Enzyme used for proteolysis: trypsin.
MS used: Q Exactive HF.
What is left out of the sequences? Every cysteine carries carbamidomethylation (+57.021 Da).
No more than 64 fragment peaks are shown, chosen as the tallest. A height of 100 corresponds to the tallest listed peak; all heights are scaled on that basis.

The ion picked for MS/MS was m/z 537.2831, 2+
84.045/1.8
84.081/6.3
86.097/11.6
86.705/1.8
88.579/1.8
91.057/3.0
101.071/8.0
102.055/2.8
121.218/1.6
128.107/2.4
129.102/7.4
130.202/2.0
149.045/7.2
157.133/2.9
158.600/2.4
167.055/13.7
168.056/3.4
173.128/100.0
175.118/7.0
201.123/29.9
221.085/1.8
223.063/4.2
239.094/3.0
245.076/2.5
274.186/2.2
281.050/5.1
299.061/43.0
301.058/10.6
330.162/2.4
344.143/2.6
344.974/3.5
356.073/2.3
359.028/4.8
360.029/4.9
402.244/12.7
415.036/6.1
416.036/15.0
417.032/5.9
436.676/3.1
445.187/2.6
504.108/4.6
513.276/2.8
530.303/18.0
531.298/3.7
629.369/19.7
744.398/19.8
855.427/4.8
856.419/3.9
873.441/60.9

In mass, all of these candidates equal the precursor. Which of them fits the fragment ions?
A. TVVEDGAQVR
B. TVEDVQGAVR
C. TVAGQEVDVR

It's B: TVEDVQGAVR. Matching the b and y ions to the spectrum gives 6 for A, 10 for B and 4 for C.

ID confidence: 0.99
What each peak is: imm E-H2O = 84.045, imm Q = 101.071, imm E = 102.055, a2 = 173.128, y1 = 175.118, b2 = 201.123, int ED = 245.076, y2 = 274.186, b3 = 330.162, int VED = 344.143, y4 = 402.244, b4 = 445.187, y5-NH3 = 513.276, y5 = 530.303, y6 = 629.369, y7 = 744.398, y8-H2O = 855.427, y8-NH3 = 856.419, y8 = 873.441